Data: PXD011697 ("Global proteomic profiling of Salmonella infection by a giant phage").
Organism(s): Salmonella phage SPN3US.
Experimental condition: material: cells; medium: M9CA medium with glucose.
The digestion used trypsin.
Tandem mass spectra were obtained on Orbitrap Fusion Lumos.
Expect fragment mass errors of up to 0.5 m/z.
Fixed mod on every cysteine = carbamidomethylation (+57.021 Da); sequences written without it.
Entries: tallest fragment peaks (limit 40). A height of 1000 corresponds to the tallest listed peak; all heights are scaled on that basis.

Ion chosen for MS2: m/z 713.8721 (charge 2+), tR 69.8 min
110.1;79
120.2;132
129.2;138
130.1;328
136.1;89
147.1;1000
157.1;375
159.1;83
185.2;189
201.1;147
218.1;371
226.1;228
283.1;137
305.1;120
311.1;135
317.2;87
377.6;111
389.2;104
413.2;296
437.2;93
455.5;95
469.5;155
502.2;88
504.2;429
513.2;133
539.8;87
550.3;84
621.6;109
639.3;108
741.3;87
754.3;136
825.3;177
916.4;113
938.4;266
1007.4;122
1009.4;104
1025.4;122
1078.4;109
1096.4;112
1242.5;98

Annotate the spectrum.
mz,ion
147.1,y1+
218.1,y2+
305.1,y3+
741.3,y7+
1242.5,y11+
185.2,b2+
938.4,b8+
1009.4,b9+
129.2,y1-H2O+
130.1,y1-NH3+
201.1,y2-NH3+
157.1,a2+
110.1,immonium H
136.1,immonium Y

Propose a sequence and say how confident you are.
ALPQYLHDALSAQ
Posterior probability: 0.99
Other candidates: n/a